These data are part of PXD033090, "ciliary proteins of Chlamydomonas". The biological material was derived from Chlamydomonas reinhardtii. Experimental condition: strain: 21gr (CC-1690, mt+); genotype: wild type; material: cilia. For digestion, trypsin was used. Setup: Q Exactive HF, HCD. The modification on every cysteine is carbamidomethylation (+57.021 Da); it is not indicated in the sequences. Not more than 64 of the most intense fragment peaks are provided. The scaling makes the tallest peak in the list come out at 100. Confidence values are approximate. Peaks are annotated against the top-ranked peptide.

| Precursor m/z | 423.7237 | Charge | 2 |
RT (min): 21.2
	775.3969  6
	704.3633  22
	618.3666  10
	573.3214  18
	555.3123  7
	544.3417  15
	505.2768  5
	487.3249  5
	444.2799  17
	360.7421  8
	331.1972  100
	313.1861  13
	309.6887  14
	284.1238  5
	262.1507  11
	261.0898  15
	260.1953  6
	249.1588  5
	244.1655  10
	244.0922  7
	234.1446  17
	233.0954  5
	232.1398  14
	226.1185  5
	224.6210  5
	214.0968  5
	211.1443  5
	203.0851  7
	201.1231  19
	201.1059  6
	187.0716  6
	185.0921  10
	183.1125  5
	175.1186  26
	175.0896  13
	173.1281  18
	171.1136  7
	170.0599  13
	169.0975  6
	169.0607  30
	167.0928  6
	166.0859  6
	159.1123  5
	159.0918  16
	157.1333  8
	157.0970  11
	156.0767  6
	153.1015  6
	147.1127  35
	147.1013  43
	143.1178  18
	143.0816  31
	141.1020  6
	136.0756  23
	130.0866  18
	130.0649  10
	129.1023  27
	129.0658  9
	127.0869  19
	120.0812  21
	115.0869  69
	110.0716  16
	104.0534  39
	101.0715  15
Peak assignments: 147.1127 y1 +K; 234.1446 y2 +S; 331.1972 y3 +P; 444.2799 y4 +L; 573.3214 y5 +E; 704.3633 y6 +M; 775.3969 y7 +A; 143.0816 b2 +AA; 129.1023 y1-H2O; 130.0866 y1-NH3; 313.1861 y3-H2O; 555.3123 y5-H2O; 115.0869 a2; 157.0970 int PS-CO; 175.0896 int AM-CO; 185.0921 int PS; 203.0851 int AM; 211.1443 int LP; 233.0954 int ME-CO; 261.0898 int ME; 104.0534 imm(M)
Sequences that fit: {"AAMELPSK": "99%"}
Modified residues: none
Chemical formula: C36H63N9O12S
Calculated mass: 845.4317 Da
Precursor error: +1.4 ppm
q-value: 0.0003
Protein: Uncharacterized protein (CHLRE_09g415650v5, A0A2K3DFZ1)
Taxon: Chlamydomonas reinhardtii
Residues the ladder does not order: none